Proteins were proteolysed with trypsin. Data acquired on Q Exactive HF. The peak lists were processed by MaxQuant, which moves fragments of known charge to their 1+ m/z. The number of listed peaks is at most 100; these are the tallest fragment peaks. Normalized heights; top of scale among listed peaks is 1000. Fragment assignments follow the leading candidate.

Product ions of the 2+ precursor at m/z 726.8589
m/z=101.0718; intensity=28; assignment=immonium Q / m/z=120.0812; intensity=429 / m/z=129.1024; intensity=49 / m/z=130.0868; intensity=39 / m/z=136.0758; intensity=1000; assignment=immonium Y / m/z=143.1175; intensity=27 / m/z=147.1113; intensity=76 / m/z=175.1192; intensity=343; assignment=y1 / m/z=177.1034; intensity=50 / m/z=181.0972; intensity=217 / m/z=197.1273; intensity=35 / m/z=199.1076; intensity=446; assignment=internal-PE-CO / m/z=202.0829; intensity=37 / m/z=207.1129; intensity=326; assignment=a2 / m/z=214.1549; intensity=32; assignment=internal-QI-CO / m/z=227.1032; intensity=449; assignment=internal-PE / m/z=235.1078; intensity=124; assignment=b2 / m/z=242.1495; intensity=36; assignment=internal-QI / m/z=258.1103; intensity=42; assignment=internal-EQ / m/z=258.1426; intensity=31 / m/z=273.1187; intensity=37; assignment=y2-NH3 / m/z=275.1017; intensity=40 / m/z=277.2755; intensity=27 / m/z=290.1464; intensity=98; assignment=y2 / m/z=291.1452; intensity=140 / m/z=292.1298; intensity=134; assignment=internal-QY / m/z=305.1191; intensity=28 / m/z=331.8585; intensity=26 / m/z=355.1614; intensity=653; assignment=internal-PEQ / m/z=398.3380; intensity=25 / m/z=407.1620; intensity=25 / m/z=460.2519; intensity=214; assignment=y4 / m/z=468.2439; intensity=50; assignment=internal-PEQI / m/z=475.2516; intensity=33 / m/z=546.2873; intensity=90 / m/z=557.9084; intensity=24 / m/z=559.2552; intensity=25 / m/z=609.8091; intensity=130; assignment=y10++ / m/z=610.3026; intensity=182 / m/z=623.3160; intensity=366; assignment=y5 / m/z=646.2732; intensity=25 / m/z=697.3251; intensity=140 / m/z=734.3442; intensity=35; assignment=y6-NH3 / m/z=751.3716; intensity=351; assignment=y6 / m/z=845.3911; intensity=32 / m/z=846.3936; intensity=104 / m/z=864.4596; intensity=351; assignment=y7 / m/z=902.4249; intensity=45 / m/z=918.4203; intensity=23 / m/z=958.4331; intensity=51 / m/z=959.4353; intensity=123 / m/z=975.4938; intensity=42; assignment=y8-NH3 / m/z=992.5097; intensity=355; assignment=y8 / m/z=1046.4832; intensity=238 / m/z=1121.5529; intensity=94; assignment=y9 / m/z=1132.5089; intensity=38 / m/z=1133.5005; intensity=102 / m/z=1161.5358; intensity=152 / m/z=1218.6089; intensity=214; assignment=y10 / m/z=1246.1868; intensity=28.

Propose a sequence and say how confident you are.
YAPEQIQYGIDR
Posterior probability: 99%

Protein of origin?
Glutathione S-transferase GstA (BJF96_g10064, A0A2J8D5A3), residues 129 to 140.

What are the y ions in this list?
y1, y2, y4, y5, y6, y7, y8, y9 and y10.

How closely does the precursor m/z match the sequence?
Computed m/z 726.8595, giving -0.9 ppm error.